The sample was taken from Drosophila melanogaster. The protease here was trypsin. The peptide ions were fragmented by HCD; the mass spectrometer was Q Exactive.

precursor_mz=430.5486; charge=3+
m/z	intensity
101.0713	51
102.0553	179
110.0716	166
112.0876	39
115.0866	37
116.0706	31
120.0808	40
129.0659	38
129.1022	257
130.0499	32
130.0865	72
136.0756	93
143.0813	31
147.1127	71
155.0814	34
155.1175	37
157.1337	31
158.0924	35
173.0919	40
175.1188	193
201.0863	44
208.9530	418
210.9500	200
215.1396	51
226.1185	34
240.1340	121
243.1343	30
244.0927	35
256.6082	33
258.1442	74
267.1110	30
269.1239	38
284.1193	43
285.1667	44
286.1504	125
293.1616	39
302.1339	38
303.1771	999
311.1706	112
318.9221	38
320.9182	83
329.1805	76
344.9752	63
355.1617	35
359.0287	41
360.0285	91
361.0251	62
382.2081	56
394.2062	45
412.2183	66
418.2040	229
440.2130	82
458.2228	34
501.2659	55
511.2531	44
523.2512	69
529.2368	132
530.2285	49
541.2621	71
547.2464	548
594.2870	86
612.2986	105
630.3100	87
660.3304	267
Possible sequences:
#1 EKAETALEDQR (0.99)
PTMs: none; Chemical formula: C52H88N16O22; Calculated mass: 1288.6259 Da; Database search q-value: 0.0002; Source protein: FI01414p (Mtr3, Q9VW53); Organism: Drosophila melanogaster; Neutral mass: 1288.624 Da
Assigned peaks:
- 101.0713: imm(Q)
- 102.0553: a1
- 112.0876: imm(R-NH3)
- 155.0814: int TA-H2O
- 158.0924: y1-NH3
- 173.0919: int TA
- 175.1188: y1
- 201.0863: int AE
- 215.1396: int LE-CO
- 240.1340: b2-H2O
- 243.1343: int LE
- 244.0927: int DQ
- 258.1442: b2
- 285.1667: y2-H2O
- 286.1504: y2-NH3
- 302.1339: int AET
- 303.1771: y2
- 311.1706: b3-H2O
- 329.1805: b3
- 418.2040: y3
- 440.2130: b4-H2O
- 458.2228: b4
- 529.2368: y4-H2O
- 541.2621: b5-H2O
- 547.2464: y4
- 612.2986: b6-H2O
- 630.3100: b6
- 660.3304: y5